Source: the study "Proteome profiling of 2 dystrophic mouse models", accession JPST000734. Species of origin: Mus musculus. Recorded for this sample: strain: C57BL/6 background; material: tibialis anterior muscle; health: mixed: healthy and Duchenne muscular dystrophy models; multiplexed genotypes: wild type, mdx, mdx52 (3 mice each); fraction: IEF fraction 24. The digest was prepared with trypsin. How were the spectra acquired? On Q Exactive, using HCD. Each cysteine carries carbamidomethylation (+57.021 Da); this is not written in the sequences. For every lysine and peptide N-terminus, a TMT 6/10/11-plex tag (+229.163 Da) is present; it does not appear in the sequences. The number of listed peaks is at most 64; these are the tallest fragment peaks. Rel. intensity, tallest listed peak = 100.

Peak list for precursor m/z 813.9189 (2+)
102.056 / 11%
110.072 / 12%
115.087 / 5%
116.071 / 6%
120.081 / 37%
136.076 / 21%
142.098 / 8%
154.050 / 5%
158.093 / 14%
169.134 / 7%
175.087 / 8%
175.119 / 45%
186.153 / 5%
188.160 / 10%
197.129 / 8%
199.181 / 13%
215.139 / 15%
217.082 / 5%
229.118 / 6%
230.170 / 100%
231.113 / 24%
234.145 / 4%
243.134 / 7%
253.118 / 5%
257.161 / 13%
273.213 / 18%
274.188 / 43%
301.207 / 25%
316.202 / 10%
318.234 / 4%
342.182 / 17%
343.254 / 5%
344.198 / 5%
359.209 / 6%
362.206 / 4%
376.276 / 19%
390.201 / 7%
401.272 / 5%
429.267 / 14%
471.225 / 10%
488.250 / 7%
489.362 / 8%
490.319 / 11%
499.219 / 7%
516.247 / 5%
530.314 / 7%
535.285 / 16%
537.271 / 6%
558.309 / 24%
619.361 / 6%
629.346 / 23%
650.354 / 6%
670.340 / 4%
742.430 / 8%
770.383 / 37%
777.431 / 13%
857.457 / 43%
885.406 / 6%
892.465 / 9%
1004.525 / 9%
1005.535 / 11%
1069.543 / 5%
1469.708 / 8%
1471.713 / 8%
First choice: AQEALDFYGEVR (0.99)
PTMs: only the fixed ones | Monoisotopic mass: 1625.8252 Da | Mass error: -1.2 ppm | Explained intensity: 59% | Cleavages seen: 9 of 11 | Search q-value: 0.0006 | Source protein: Phosphatidylinositol 3,4,5-trisphosphate 3-phosphatase and dual-specificity protein phosphatase PTEN (Pten, O08586) | Observed mass: 1625.823 Da
Fragment annotation: {"230.170": "whole tag", "175.119": "y_1", "857.457": "b_6", "274.188": "y_2", "770.383": "y_6", "120.081": "imm(F)", "301.207": "b_1", "558.309": "b_3", "629.346": "b_4", "136.076": "imm(Y)", "273.213": "a_1", "429.267": "b_2", "158.093": "y_1-17", "257.161": "y_2-17", "102.056": "imm(E)", "1005.535": "b_7 isotope", "1004.525": "b_7", "742.430": "b_5", "530.314": "a_3", "885.406": "y_7", "229.118": "internal LD", "401.272": "a_2"}